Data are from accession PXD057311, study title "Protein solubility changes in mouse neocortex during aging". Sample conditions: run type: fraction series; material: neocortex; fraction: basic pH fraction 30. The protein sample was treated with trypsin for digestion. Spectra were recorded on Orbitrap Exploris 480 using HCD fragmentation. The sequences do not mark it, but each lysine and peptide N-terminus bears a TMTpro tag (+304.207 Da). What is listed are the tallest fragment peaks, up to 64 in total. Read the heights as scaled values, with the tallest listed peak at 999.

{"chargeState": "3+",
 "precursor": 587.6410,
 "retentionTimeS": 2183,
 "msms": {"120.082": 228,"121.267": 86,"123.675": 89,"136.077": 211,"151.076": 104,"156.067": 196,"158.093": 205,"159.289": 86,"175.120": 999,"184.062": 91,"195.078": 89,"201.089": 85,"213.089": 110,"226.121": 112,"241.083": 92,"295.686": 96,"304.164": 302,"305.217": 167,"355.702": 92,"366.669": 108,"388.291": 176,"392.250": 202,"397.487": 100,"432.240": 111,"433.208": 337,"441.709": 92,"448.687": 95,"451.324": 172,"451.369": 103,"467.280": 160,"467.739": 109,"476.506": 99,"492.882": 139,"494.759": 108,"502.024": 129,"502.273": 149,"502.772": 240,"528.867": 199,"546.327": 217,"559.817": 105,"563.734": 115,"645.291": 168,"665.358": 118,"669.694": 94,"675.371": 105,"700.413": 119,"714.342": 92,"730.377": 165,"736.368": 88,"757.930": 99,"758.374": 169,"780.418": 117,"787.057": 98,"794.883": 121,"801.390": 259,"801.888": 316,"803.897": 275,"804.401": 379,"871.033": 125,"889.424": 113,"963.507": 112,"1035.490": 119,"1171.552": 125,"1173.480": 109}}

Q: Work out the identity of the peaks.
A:
* 175.120 = y1 +R
* 304.164 = y2 +E
* 433.208 = y3 +E
* 645.291 = y5 +PD
* 758.374 = y6 +I
* 1171.552 = y9 +HFE
* 295.686 = b2^2+ +ER
* 502.273 = b5^2+ +HFE
* 158.093 = y1-17
* 355.702 = b3-17^2+
* 120.082 = imm. F
* 305.217 = intact tag

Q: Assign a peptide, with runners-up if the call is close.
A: ERHFEIPDEER - very strong

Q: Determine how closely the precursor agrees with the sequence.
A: The deviation from the calculated m/z of 587.6344 is +11.2 ppm.